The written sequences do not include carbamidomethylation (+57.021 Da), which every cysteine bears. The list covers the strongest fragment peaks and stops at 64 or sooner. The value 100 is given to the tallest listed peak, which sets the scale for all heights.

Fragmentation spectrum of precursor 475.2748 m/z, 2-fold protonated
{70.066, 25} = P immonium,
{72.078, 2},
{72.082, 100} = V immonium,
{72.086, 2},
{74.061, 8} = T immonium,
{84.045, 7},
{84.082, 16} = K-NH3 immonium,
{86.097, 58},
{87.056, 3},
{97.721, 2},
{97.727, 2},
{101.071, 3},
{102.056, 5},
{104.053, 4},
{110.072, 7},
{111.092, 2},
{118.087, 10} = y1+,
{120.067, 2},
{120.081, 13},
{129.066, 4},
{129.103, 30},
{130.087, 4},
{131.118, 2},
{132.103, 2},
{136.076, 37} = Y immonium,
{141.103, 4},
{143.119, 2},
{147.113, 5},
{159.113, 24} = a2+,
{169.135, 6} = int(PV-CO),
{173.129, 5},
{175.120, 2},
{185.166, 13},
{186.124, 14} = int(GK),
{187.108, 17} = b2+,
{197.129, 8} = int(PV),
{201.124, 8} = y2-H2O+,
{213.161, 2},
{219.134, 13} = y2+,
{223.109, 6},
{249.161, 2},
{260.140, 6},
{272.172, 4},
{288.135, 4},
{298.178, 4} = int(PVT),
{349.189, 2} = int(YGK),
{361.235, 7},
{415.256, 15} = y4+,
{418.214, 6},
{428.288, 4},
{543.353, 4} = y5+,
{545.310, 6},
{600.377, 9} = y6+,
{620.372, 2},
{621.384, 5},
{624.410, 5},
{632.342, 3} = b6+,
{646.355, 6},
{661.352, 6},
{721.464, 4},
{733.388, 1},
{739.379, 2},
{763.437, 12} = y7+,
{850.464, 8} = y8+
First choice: VSYGKPVTV (confidence 99%)
Matched intensity: 57%
Bond coverage: 8 of 8
From protein: PLL-like beta propeller domain-containing protein (NEMVEDRAFT_v1g119730, A7SIL6)
Species: Nematostella vectensis
Specificity: one end was not made by the enzyme
Order taken from the database: none

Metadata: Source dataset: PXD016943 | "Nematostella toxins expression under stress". The sample was sourced from Nematostella vectensis. Proteolytic enzyme: trypsin. These are HCD spectra acquired on Q Exactive.